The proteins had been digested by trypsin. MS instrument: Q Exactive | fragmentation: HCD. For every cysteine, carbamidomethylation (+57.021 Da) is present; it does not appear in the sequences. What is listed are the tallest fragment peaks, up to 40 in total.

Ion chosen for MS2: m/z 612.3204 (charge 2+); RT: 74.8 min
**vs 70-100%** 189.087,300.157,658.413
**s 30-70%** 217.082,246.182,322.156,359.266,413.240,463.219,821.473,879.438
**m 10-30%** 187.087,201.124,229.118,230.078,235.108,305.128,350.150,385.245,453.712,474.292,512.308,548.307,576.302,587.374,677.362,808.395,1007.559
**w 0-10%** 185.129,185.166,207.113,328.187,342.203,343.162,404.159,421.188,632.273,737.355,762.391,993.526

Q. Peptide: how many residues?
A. It contains 10 residues.

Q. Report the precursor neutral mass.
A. Multiplying (m/z − 1.00728) by 2 gives a neutral mass of 1222.626 Da.

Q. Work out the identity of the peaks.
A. 189.087 (a_2), 217.082 (b_2), 246.182 (y_2), 300.157 (int ALD), 328.187 (int DLV), 342.203 (int LDL), 359.266 (y_3), 413.240 (int ALDL), 421.188 (int WYA), 463.219 (int YALD), 474.292 (y_4), 587.374 (y_5), 658.413 (y_6), 821.473 (y_7), 1007.559 (y_8)

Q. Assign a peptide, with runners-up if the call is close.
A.
- SEWYALDLVK (confidence 99%)

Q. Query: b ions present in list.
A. b2.

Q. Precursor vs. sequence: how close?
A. Referenced to the computed m/z of 612.3190, the error is +2.3 ppm.

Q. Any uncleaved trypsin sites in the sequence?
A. No.

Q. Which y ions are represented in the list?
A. y2, y3, y4, y5, y6, y7 and y8.